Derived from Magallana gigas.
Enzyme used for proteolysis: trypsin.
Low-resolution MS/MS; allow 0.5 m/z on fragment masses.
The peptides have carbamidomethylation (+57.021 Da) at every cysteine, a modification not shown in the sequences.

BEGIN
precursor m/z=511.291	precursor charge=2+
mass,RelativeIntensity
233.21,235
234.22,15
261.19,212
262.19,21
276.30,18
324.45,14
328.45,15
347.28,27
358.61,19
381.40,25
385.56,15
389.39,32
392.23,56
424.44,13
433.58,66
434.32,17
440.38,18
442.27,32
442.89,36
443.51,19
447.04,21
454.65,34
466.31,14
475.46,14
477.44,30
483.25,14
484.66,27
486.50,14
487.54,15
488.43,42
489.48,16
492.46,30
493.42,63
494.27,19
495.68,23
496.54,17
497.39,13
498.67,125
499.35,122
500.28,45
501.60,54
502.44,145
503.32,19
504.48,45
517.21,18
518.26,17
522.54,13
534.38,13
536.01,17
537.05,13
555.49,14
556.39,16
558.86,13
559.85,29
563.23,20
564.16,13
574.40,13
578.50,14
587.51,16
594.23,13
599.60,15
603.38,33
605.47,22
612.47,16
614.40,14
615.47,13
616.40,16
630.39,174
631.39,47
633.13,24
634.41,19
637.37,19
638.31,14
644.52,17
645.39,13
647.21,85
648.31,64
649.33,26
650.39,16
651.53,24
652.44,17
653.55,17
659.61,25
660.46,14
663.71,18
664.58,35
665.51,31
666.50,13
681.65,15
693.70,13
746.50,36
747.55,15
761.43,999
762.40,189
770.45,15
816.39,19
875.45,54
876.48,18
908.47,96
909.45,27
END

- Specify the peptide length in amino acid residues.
  A total of 8 residues.

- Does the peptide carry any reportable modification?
  No reportable modification.

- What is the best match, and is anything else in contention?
  IFMLQLEK 99%

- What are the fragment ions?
    761.43 y6
  233.21 a2
  261.19 b2
  762.40 y6 isotope
  630.39 y5
  502.44 precursor-H2O++
  499.35 y4-H2O
  908.47 y7
  392.23 b3
  875.45 b7
  631.39 y5 isotope
  746.50 b6
  389.39 y3
  909.45 y7 isotope
  876.48 b7 isotope
  747.55 b6 isotope

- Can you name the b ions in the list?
  b2, b3, b6 and b7.

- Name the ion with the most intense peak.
  The peak at m/z 761.43 is the ion y6, which here means the last 6 residues (MLQLEK), charge 1+.

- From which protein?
  Caspase family p20 domain-containing protein (A0A8W8KUF6), residues 140 to 147; the same sequence is also encoded elsewhere (other genes: 1).